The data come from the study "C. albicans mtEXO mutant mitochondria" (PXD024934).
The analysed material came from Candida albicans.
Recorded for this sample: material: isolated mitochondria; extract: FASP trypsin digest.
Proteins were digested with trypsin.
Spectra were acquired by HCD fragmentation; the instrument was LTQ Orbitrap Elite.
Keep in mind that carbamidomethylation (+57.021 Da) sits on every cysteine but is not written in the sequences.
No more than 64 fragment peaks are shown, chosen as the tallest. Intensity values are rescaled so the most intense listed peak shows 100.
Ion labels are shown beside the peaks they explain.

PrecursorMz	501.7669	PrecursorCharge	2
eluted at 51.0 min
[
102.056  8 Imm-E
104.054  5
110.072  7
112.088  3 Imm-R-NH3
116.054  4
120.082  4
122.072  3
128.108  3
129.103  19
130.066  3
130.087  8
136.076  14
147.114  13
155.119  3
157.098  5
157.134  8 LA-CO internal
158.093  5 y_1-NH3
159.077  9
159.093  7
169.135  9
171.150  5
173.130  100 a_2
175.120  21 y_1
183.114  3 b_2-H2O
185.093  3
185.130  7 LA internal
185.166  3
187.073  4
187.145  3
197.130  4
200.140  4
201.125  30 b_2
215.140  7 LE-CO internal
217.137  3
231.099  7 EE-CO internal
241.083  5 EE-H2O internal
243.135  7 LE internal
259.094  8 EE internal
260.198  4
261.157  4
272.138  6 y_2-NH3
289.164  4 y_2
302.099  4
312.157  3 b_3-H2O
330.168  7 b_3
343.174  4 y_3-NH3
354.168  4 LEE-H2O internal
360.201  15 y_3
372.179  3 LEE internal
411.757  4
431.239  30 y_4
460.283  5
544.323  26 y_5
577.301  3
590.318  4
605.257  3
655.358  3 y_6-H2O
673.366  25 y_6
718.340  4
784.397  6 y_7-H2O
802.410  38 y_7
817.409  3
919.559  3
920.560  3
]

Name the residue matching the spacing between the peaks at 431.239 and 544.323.
The interval measures 113.084 and matches leucine or isoleucine (L/I), residue mass 113.084.

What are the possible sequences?
SLEELAANR
Estimated probability: 99%